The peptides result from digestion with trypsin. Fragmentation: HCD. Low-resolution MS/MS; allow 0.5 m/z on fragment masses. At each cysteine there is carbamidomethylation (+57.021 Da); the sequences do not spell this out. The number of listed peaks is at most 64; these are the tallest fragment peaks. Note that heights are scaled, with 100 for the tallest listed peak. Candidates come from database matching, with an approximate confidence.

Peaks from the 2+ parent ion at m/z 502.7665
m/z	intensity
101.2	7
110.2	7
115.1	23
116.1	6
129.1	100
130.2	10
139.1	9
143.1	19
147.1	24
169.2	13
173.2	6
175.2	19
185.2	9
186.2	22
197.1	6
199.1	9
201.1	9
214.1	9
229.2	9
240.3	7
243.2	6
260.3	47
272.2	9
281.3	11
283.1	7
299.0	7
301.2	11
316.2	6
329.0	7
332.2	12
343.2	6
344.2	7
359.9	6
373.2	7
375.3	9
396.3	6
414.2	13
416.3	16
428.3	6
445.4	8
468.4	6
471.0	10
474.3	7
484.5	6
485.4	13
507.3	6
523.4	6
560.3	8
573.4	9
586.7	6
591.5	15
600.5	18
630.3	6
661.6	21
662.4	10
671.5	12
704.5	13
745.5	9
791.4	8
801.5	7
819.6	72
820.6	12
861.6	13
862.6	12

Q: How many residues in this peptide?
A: Length: 9 residues.

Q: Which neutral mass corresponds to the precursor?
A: By the relation M = (m/z − 1.00728) × 2, M is 1003.518 Da.

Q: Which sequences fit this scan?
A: GKDLSEDLK - 99%

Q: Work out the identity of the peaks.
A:
147.1,y1 +K
260.3,y2 +L
375.3,y3 +D
591.5,y5 +SE
704.5,y6 +L
819.6,y7 +D
186.2,b2 +GK
301.2,b3 +D
414.2,b4 +L
630.3,b6 +SE
745.5,b7 +D
129.1,y1-18
243.2,y2-17
573.4,y5-18
801.5,y7-18
169.2,b2-17
283.1,b3-18
396.3,b4-18
484.5,b5-17
820.6,y7 M+1